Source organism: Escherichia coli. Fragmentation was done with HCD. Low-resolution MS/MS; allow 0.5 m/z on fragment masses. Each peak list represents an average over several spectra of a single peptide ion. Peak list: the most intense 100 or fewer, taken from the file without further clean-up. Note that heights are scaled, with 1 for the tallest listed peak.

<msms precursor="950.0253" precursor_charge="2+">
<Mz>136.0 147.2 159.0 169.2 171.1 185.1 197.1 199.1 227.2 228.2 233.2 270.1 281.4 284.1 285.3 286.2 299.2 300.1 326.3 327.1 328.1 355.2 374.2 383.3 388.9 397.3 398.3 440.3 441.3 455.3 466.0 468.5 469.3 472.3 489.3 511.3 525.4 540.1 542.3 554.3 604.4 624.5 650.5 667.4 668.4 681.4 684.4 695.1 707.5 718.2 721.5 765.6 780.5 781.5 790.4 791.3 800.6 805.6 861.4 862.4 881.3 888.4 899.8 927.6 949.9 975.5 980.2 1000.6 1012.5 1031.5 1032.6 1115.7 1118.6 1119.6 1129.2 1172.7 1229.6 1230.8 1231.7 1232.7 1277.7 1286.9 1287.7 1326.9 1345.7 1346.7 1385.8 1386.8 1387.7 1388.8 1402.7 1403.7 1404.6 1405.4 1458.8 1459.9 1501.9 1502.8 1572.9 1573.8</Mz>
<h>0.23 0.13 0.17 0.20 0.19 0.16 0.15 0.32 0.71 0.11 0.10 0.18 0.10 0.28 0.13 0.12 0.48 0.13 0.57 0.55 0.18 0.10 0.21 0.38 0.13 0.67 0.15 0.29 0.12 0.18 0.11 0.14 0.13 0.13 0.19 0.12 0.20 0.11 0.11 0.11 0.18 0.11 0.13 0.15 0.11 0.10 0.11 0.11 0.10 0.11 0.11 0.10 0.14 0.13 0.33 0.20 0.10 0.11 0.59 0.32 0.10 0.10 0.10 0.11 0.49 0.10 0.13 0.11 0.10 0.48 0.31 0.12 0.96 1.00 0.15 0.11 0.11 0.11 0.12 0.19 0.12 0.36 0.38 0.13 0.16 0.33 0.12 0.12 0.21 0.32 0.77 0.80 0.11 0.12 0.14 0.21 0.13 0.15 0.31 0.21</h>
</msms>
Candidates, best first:
- ILVAVGN(+0.98)ISGIASVDDQVK - 99%
PTMs: deamidation on N7 | Molecular formula: C83H143N21O29 | Calculated mass: 1898.0361 Da | Cleavages seen: 14 of 18 | Protein's organism: Escherichia coli
Marked peaks: y(1) (147.2); y(3) (374.2); y(4) (489.3); y(5) (604.4); y(7) (790.4); y(8) (861.4); y(10) (1031.5); y(11) (1118.6); y(12) (1231.7); y(13) (1346.7); y(14) (1403.7); y(15) (1502.8); y(16) (1573.8); b(2) (227.2); b(3) (326.3); b(4) (397.3); b(7) (668.4); b(8) (781.5); y(4)-NH3 (472.3); b(7)-H2O (650.5); b(14)-H2O (1277.7); a(2) (199.1); a(6) (525.4); b(4) 13C (398.3); y(7) 13C (791.3); y(8) 13C (862.4); y(10) 13C (1032.6); y(14) 13C (1404.6)